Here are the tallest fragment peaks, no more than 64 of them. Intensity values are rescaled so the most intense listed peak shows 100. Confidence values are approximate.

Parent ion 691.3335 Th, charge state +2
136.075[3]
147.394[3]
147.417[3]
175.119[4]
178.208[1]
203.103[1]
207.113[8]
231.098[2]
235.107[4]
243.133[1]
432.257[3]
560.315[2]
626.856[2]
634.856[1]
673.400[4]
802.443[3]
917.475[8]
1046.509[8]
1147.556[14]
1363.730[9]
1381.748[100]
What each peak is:
  175.12 y1 +R
  432.26 y4 +SAV
  560.32 y5 +Q
  673.40 y6 +L
  802.44 y7 +E
  917.48 y8 +D
  1046.51 y9 +E
  1147.56 y10 +T
  235.11 b2 +AY
  207.11 a2
  136.08 imm Y
Proposed peptides:
  AYTEDELQSAVR - 99%
Mods: none
Precursor error: +0.2 ppm
Bonds covered: 8 of 11
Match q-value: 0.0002
Measured neutral mass: 1380.652 Da
Residues the ladder does not order: A1-Y2, S9-V11

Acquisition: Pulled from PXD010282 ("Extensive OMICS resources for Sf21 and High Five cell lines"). Organisms in this study: Spodoptera frugiperda and Trichoplusia ni. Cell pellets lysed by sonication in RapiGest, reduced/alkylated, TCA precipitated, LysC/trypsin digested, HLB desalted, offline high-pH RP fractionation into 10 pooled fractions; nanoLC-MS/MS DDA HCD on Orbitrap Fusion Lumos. Peptides were produced with trypsin as the protease. The peak lists were processed by MaxQuant, which moves fragments of known charge to their 1+ m/z.